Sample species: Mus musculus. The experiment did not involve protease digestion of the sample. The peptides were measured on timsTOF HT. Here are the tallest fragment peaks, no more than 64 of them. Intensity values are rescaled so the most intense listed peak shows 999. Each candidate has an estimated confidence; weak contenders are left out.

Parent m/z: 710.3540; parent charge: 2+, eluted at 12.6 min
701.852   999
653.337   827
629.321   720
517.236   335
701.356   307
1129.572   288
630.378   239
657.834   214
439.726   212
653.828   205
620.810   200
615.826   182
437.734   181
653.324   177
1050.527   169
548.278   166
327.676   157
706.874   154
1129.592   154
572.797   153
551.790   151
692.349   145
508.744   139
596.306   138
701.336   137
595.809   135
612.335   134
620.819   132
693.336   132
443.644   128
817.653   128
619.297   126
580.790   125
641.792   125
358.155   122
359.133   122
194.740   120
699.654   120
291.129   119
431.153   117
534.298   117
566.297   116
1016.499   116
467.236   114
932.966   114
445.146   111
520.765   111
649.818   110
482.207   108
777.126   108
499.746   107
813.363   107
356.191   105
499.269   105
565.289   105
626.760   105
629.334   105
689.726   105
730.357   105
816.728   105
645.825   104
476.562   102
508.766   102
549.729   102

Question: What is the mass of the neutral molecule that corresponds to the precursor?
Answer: With 1.00728 as the proton mass, (m/z − 1.00728) × 2 = 1418.693 Da.

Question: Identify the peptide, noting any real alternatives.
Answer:
#1 NPGTFQRSAGLQGS - almost certain

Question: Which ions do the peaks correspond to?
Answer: 291.13 y(3); 356.19 int. GLQG; 499.75 b(10)-H2O(2+); 508.74 b(10)(2+); 517.24 b(5); 565.29 b(11)(2+); 595.81 y(12)-H2O(2+); 596.31 y(12)-H2O(2+)+i; 619.30 y(7); 620.81 b(12)-NH3(2+); 629.32 b(12)(2+); 653.34 y(13)(2+); 657.83 b(13)(2+); 701.36 precursor-H2O(2+); 701.85 precursor-NH3(2+); 1016.50 b(10); 1050.53 y(10); 1129.57 b(11)